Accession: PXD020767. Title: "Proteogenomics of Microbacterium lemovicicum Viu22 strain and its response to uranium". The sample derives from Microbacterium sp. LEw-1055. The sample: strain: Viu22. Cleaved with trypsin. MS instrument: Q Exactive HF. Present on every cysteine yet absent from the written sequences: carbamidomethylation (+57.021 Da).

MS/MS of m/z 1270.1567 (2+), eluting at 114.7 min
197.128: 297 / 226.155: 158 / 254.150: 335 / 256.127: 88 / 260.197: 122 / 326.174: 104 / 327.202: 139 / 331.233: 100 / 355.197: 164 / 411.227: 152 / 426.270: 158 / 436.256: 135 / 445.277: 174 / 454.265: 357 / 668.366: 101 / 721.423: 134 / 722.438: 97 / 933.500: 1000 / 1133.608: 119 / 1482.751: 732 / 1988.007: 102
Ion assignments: 260.20: y2, 331.23: y3, 445.28: y4, 721.42: y6, 933.50: y8, 1133.61: y10, 1482.75: y13, 355.20: b4, 454.27: b5, 668.37: b7, 436.26: b5-H2O, 327.20: a4, 426.27: a5, 197.13: internal PV, 254.15: internal GPV, 256.13: internal TGP
Peptide: VTGPVVDIEFPHDSIPDIYNALK, good
Mods: none; Elemental formula: C117H179N27O36; Precursor error: -0.7 ppm; Backbone bonds with an ion: 10 of 22; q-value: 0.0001; Precursor neutral mass: 2538.299 Da